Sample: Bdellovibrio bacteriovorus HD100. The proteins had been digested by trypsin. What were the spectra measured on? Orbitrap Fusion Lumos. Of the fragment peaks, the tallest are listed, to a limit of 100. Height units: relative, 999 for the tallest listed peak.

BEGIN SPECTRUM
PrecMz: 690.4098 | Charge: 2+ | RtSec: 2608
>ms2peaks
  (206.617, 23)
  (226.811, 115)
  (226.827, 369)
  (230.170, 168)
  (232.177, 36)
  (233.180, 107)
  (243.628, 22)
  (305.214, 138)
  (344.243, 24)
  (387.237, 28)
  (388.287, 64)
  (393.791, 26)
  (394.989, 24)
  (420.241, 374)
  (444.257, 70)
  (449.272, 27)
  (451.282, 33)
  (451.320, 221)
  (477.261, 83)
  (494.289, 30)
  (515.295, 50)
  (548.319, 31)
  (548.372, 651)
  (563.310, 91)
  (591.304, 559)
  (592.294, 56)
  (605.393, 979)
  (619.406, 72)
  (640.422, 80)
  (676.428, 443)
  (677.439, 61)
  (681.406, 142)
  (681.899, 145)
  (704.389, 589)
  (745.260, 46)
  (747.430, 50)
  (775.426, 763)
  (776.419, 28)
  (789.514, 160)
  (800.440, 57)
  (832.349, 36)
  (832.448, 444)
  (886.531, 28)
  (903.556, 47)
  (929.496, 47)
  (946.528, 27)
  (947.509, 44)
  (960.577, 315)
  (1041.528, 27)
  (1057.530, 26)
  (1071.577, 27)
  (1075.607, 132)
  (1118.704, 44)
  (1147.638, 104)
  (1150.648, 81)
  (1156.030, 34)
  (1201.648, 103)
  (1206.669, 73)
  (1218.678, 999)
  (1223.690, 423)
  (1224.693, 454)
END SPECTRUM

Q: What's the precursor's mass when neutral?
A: 1378.805 Da, i.e. (m/z − 1.00728) × 2.

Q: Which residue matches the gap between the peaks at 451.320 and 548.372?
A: Between the peaks lies a gap of 97.052, matching proline (P), for which the residue mass is 97.053.

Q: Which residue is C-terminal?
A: It is lysine (K).

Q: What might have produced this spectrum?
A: {"(tmtpro)-DGNIAGPK(tmtpro)": "confident, 99%"}

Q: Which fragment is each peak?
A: 605.39 is y3, 775.43 is b5, 548.37 is y2, 704.39 is b4, 591.30 is b3, 832.45 is b6, 676.43 is y4, 420.24 is b1, 960.58 is y7, 451.32 is y1, 789.51 is y5, 681.90 is p-NH3²⁺, 681.41 is p-H2O²⁺, 305.21 is tag ion, 563.31 is a3, 477.26 is b2, 747.43 is a5, 929.50 is b7, 903.56 is y6, 886.53 is y6-NH3, 449.27 is a2

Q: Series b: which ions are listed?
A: b1, b2, b3, b4, b5, b6 and b7.

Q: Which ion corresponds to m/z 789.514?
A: Assignment for m/z 789.514: y5, i.e. the last 5 residues (IAGPK), charge 1+.

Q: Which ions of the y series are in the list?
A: y1, y2, y3, y4, y5, y6 and y7.

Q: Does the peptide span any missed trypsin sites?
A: Count: 0.